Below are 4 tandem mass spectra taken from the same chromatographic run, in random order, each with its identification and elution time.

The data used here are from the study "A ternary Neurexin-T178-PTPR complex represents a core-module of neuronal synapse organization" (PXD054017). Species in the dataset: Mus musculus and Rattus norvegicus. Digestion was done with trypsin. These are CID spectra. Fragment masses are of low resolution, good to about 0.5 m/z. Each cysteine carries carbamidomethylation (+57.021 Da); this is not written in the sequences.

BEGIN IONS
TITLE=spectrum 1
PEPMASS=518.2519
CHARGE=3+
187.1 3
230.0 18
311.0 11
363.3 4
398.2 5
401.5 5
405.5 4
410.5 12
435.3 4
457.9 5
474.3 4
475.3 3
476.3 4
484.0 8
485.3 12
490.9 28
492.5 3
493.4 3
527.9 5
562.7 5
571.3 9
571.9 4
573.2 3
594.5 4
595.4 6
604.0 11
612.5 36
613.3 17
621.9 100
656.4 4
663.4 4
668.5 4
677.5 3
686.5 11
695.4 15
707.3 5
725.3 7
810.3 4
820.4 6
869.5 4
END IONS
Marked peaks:
y3 398.2
y5 612.5
y6 725.3
y8 869.5
y8^2 435.3
y10^2 527.9
y11^2 571.3
y12^2 621.9
b2 311.0
y4-18 493.4
y13-18^2 686.5
b8-18 810.3
y5 M+1 613.3
Peptide candidates: {"YM(ox)TSGQGSLTLNHK": 0.99}
Recorded at 30.6 min

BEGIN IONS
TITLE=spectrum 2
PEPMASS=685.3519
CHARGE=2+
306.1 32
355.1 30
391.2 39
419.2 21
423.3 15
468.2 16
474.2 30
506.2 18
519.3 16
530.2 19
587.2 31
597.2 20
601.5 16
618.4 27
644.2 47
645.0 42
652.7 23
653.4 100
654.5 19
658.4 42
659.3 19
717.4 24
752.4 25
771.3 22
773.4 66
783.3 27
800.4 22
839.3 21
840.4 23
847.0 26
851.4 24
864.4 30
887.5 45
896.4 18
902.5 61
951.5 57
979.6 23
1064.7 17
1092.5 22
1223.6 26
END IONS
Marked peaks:
y3 391.2
y4 519.3
y5 618.4
y6 717.4
y7 864.4
y8 951.5
y9 1064.7
b3 306.1
b4 419.2
b5 506.2
b6 653.4
b7 752.4
b8 851.4
b9 979.6
b10 1092.5
b11 1223.6
y10^2 or y5-17 601.5
b6 M+1 654.5
Peptide candidates: {"(pyro)-QGHLSM(ox)VVQLMK": 0.99}
Recorded at 57.7 min

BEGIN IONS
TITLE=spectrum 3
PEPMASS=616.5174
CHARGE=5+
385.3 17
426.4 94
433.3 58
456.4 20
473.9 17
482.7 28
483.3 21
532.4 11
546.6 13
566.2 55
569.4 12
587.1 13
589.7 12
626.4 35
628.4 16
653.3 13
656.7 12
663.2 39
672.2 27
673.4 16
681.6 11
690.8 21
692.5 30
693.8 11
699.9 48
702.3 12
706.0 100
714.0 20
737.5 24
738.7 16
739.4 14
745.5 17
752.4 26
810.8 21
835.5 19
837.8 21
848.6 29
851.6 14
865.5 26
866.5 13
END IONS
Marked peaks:
y3 385.3
y4 456.4
y5 569.4
y6 626.4
y8 851.6
y17^2 848.6
y17^3 566.2
y19^3 663.2
y20^3 706.0
b9 752.4
b10 865.5
b10^2 433.3
b14^2 692.5
y7-17 737.5
b5 or y8^2 426.4
b10 M+1 866.5
Peptide candidates: {"HGSGSGGPDLVQYQPQHGPGLSAPQGLAPLR": 0.99}
Recorded at 55.7 min

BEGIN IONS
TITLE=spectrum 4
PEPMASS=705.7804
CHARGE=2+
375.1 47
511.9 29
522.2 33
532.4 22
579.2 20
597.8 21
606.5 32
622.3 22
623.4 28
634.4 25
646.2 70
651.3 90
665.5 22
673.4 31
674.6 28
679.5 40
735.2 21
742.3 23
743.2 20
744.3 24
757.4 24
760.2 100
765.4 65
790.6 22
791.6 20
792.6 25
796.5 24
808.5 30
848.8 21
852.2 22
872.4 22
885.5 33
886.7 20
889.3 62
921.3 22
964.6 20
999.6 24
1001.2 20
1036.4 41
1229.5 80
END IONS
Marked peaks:
y5 646.2
y6 760.2
y7 889.3
y8 1036.4
b3 375.1
b4 522.2
b5 651.3
b6 765.4
b8 999.6
b10 1229.5
b5-17 634.4
Peptide candidates: {"NIFFENSM(ox)DDY": 0.99}
Recorded at 63.5 min